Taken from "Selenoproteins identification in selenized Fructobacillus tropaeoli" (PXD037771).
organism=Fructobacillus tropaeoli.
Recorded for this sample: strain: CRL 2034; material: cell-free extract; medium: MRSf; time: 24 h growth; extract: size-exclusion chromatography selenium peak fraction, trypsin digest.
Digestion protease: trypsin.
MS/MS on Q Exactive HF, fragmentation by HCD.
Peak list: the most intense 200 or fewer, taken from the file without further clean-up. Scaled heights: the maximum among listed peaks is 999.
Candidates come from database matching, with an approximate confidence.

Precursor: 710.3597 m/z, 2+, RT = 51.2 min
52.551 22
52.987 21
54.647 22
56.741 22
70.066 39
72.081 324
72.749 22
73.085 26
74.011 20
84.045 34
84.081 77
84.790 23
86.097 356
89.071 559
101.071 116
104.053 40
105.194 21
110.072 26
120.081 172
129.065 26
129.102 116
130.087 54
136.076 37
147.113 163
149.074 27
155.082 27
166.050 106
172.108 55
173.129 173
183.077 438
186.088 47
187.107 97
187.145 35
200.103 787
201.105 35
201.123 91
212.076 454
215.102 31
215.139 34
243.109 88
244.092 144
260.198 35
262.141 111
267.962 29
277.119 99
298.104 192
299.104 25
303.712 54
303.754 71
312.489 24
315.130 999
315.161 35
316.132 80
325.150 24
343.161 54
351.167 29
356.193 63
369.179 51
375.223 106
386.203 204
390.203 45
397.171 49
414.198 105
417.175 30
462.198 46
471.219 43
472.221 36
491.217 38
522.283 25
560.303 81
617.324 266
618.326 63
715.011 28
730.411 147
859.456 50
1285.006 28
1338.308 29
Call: AQDVFELGGQLDK
Probability correct: 99%
Other candidates: none found
Modified residues: none; Molecular formula: C62H98N16O22; Calculated monoisotopic mass: 1418.7042 Da; Cleavages seen: 10 of 12; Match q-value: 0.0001
Peak assignments: 147.113 [y1], 262.141 [y2], 375.223 [y3], 560.303 [y5], 617.324 [y6], 730.411 [y7], 859.456 [y8], 200.103 [b2], 315.130 [b3], 414.198 [b4], 129.102 [y1-18], 130.087 [y1-17], 183.077 [b2-17], 298.104 [b3-17], 397.171 [b4-17], 172.108 [a2], 386.203 [a4], 186.088 [int. GQ], 187.107 [int. DV-28], 215.102 [int. DV], 243.109 [int. GGQ], 244.092 [int. QD], 277.119 [int. FE], 343.161 [int. QDV], 356.193 [int. LGGQ], 390.203 [int. FEL], 491.217 [int. DVFE], 72.081 [V immonium], 84.045 [E-18 immonium], 84.081 [K-17 immonium], 86.097 [L/I immonium], 101.071 [Q immonium], 120.081 [F immonium], 73.085 [V immonium M+1], 201.105 [b2 M+1], 316.132 [b3 M+1], 618.326 [y6 M+1]